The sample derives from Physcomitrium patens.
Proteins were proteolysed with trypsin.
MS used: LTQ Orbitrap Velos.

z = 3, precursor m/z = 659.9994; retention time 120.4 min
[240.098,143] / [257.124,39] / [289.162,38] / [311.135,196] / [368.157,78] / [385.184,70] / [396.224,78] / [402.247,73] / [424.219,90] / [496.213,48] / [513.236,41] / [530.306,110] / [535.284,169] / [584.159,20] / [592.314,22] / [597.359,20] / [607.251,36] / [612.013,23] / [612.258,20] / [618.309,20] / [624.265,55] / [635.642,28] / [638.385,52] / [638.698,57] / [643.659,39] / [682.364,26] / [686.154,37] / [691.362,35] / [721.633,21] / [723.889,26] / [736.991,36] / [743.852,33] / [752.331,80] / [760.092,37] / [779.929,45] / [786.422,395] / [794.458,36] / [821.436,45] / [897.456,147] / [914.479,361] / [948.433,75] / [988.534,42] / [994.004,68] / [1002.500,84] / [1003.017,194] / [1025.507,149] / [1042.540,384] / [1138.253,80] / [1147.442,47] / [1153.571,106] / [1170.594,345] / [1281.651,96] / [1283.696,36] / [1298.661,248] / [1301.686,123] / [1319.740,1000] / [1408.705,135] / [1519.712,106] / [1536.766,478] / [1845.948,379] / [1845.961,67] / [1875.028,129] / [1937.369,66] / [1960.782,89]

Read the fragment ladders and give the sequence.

Converting the precursor at m/z 659.9994 (3+) to neutral mass gives 1976.976 Da.

y series, reading in from the C-terminus, initial value water plus a proton (19.018):
y2 289.162: +270.144 = a gap that may be N + R (this step gives no order)
y3 402.247: +113.085 = L/I
y4 530.306: +128.059 = Q
y6 786.422: +256.116 = possibly Q + Q
y7 914.479: +128.057 = Q
y8 1042.540: +128.061 = Q
y9 1170.594: +128.054 = Q
y10 1298.661: +128.067 = Q
The gap from the last y ion to the whole peptide (MH+) is 679.32, which corresponds to a stretch that the mass alone does not identify

Reading the b ions from the N-terminus, with a proton (1.007) as the start:
b(n) 240.098: +239.091 = a stretch that the mass alone does not identify
b(n) 311.135: +71.037 = A
b(n) 424.219: +113.084 = L/I

Given the precursor mass, the b ion at 424.219 and the y ion at 1298.661 break bonds that are 256.11 apart: possibly Q + Q

From these steps alone: [239.091]AL[256.11]QQQQ[256.116]QL[270.144]. L stands for leucine or isoleucine, which have the same mass.

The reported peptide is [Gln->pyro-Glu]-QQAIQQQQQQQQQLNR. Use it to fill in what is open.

- [Gln->pyro-Glu]-QQ: calculated 239.091, observed 239.091
- QQ: calculated 256.117, observed 256.11
- QQ: calculated 256.117, observed 256.116
- NR: calculated 270.144, observed 270.144
Calculated mass 1976.978 Da; observed 1976.976 Da.

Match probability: 99%
Explained peaks:
  786.422 y6
  1042.540 y8
  914.479 y7
  1170.594 y9
  1298.661 y10
  311.135 b3
  1025.507 y8-NH3
  897.456 y7-NH3
  240.098 b2
  530.306 y4
  1153.571 y9-NH3
  424.219 b4
  396.224 a4
  402.247 y3
  385.184 internal-QQQ
  289.162 y2